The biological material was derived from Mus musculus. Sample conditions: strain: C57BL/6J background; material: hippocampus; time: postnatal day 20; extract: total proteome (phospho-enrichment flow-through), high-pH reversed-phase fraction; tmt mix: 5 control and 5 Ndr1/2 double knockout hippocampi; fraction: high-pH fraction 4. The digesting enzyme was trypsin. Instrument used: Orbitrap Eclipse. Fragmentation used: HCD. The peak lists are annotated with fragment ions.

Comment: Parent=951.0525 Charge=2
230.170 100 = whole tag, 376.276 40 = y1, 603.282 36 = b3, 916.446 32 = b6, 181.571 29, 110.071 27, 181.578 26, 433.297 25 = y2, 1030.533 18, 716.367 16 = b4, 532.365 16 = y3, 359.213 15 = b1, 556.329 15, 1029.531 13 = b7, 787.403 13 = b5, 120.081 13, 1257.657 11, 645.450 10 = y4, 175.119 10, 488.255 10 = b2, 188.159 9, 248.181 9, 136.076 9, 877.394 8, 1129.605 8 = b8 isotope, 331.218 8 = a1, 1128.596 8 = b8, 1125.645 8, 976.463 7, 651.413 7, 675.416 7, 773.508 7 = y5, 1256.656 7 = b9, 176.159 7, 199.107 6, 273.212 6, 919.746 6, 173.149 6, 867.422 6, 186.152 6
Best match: (tmt)-EEDLAEIVQLVGK(tmt) (99%)
Elemental formula: C79[13C]8H147N17[15N]2O27
Intensity explained: 59%
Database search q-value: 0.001
Source protein: V-type proton ATPase catalytic subunit A (Atp6v1a, P50516)
Residues: 486-498
Stretches of unproven order: none